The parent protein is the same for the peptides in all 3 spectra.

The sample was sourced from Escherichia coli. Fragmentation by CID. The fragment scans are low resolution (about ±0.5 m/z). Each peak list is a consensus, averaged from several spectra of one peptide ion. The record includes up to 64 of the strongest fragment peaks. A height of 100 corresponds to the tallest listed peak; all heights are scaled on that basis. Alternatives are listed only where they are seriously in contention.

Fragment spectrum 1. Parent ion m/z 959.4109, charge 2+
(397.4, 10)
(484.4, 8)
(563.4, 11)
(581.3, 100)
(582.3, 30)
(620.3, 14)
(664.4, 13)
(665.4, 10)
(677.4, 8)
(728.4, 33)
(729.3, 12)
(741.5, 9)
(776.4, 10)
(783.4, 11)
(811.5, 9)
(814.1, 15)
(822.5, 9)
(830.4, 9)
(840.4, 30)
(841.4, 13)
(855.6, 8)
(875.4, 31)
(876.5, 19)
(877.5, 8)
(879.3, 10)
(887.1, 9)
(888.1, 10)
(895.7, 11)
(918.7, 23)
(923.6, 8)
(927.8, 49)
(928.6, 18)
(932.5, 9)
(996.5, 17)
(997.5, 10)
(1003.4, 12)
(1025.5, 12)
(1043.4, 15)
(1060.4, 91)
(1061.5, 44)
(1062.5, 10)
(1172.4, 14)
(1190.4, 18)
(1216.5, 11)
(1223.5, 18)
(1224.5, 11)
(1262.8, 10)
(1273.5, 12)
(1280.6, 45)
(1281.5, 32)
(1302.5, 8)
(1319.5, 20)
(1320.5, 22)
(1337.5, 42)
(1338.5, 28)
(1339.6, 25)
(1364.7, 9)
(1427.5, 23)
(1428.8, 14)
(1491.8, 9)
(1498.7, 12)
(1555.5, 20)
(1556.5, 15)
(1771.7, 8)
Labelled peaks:
397.4,y3 +SYK
484.4,y4 +S
581.3,y5 +P
728.4,y6 +M(ox)
875.4,y7 +F
1003.4,y8 +Q
1060.4,y9 +G
1223.5,y10 +Y
1280.6,y11 +G
1427.5,y12 +M(ox)
1498.7,y13 +A
1555.5,y14 +G
814.1,y15++ +A
1043.4,b11
1190.4,b12 +F
1337.5,b13 +M(ox)
1771.7,b17
620.3,b7-H2O
677.4,b8-H2O
840.4,b9-H2O
1025.5,b11-H2O
1172.4,b12-H2O
1319.5,b13-H2O
1320.5,b13-NH3
582.3,y5 isotope
729.3,y6 isotope
841.4,b9-H2O isotope
876.5,y7 isotope
1061.5,y9 isotope
1224.5,y10 isotope
1281.5,y11 isotope
1338.5,b13 isotope
1556.5,y14 isotope
Peptide call: GSFAGAM(ox)GYGQFM(ox)PSSYK [confident]

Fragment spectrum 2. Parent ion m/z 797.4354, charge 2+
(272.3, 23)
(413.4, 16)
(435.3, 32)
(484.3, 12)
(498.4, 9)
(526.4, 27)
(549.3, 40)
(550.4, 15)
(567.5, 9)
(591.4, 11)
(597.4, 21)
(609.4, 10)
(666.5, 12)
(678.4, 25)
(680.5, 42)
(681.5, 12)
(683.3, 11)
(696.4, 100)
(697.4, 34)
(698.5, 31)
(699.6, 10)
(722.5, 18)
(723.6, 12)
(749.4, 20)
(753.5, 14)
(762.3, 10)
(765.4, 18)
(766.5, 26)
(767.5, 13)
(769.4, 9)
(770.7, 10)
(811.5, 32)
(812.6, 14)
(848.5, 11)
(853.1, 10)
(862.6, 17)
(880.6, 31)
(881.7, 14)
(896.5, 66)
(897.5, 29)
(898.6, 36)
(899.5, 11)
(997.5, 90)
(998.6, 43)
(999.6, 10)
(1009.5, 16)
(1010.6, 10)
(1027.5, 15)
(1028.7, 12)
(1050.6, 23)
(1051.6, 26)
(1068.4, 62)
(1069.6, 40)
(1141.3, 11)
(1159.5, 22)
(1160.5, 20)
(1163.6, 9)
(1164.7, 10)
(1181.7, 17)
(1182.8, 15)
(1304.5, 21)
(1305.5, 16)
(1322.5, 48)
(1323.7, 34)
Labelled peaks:
272.3,y2 +PR
435.3,y3 +Y
549.3,y4 +N
696.4,y5 +F
896.5,y7 +LS
997.5,y8 +T
1068.4,y9 +A
1181.7,y10 +L
591.4,y10++
413.4,b4
526.4,b5 +L
597.4,b6 +A
811.5,b8 +TL
898.6,b9 +S
678.4,y5-H2O
765.4,y6-H2O
1050.6,y9-H2O
1051.6,y9-NH3
680.5,b7-H2O
880.6,b9-H2O
498.4,a5
550.4,y4 isotope
681.5,b7-H2O isotope
697.4,y5 isotope
812.6,b8 isotope
881.7,b9-H2O isotope
897.5,y7 isotope
899.5,b9 isotope
998.6,y8 isotope
1069.6,y9 isotope
1182.8,y10 isotope
Peptide call: ILDALATLSFNYPR [confident]

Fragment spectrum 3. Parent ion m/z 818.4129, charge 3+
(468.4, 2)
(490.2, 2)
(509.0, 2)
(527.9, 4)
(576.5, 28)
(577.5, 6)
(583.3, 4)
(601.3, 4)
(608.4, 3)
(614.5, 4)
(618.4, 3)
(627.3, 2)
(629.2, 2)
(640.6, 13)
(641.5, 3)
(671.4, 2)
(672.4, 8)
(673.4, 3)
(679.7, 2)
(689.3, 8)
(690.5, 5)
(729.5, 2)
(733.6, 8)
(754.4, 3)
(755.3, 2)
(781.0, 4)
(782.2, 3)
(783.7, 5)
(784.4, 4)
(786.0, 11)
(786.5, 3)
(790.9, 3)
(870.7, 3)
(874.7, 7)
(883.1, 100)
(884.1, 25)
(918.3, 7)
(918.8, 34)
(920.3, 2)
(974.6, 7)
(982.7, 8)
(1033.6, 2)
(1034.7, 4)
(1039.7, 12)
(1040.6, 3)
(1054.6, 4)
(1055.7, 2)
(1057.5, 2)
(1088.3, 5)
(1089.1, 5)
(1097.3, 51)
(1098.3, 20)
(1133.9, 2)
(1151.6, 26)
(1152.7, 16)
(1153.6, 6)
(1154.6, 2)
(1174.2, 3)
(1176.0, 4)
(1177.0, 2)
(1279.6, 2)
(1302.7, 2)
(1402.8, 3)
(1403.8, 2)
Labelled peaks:
1054.6,y10
1151.6,y11 +P
576.5,y11++
1279.6,y12 +K
640.6,y12++
733.6,y14++ +SV
883.1,y17++ +PTT
918.8,y18++ +A
982.7,y19++ +Q
1039.7,y20++ +N
1097.3,y21++ +D
490.2,b4
618.4,b5 +Q
689.3,b6 +A
786.5,b7 +P
1302.7,b12
601.3,b5-NH3
1055.7,y10 isotope
1152.7,y11 isotope
Peptide call: LM(ox)DNQAPTTSVKPPSGPNGAWLR [confident]

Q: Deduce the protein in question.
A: Membrane-bound lytic murein transglycosylase B (mltB, P41052).

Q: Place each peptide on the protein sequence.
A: LMDNQAPTTSVKPPSGPNGAWLR (94-116), ILDALATLSFNYPR (174-187), GSFAGAMGYGQFMPSSYK (215-232).

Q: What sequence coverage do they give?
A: In residues: 55 of 361, or 15%.